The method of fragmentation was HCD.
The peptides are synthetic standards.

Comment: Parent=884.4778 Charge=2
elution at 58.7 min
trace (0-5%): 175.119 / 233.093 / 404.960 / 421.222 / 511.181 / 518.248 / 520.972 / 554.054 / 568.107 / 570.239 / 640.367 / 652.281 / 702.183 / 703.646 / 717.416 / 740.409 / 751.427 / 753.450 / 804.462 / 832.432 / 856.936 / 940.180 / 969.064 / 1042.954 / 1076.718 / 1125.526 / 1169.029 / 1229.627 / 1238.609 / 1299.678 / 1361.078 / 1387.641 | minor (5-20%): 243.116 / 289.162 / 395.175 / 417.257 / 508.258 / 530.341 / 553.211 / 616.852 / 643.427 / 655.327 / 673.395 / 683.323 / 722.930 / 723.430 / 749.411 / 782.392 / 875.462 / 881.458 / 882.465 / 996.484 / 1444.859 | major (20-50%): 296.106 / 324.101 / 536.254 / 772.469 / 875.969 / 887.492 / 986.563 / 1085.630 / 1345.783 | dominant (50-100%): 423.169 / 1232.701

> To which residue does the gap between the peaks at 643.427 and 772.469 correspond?
The gap comes to 129.042. The residue that fits is glutamate (E), residue mass 129.043.

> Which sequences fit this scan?
C[+57.0215]YVIFVVDELLKNR
Certainty: very strong

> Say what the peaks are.
y1 175.119, y2 289.162, y3 417.257, y4 530.341, y5 643.427, y6 772.469, y7 887.492, y8 986.563, y9 1085.630, y10 1232.701, y10(2+) 616.852, y11 1345.783, y11(2+) 673.395, y12 1444.859, y12(2+) 722.930, y13(2+) 804.462, b2 324.101, b3 423.169, b4 536.254, b5 683.323, b6 782.392, b7 881.458, b8 996.484, b9 1125.526, b10 1238.609, b4-H2O 518.248, a2 296.106, a3 395.175, a4 508.258, a5 655.327, precursor-NH3(2+) 875.969, y12(2+) isotope 723.430, b7 isotope 882.465

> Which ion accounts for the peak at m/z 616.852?
The identity of the m/z 616.852 peak is y10(2+): the last 10 residues (FVVDELLKNR), charge 2+.

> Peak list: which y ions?
y1, y2, y3, y4, y5, y6, y7, y8, y9, y10, y11, y12 and y13.